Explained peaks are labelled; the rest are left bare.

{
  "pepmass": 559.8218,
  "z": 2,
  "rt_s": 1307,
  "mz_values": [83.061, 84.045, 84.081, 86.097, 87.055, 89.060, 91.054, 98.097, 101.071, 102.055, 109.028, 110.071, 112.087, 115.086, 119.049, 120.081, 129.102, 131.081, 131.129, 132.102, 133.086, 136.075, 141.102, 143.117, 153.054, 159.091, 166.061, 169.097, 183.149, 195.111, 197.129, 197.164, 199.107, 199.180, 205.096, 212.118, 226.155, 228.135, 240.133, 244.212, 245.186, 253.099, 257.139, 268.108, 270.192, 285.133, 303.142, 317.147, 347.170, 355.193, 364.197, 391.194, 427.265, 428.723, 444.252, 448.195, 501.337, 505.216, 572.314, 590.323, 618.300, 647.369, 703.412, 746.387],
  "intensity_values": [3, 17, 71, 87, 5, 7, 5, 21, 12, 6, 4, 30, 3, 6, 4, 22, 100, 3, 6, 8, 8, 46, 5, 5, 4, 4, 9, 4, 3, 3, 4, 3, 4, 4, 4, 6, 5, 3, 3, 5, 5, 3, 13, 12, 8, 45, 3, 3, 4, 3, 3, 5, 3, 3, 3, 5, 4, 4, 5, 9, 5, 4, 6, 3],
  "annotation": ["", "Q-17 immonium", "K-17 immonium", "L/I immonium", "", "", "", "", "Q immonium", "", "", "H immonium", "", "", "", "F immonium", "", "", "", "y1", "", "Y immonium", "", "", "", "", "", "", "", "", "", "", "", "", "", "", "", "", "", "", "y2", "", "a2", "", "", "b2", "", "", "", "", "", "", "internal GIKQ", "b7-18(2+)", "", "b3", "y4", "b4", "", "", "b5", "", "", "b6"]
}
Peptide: FHYGIKQLL
Conf.: confident
PTMs: none | Explained intensity: 54% | Bond coverage: 7 of 8 | Source protein: Ubiquitin-like modifier-activating enzyme 7 (UBA7, P41226) | Order not shown by the fragments: F1-H2

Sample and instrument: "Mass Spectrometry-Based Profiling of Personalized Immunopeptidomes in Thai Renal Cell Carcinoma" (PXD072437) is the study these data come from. The sample derives from Homo sapiens. Tissue pulverised and lysed; HLA class I complexes immunopurified with W6/32 antibody on Protein G; peptides eluted in 10% acetic acid; offline RP-HPLC into 11 pooled fractions; nano LC-MS/MS on Q Exactive, label-free. The experiment did not involve protease digestion of the sample. Instrument | Q Exactive HF.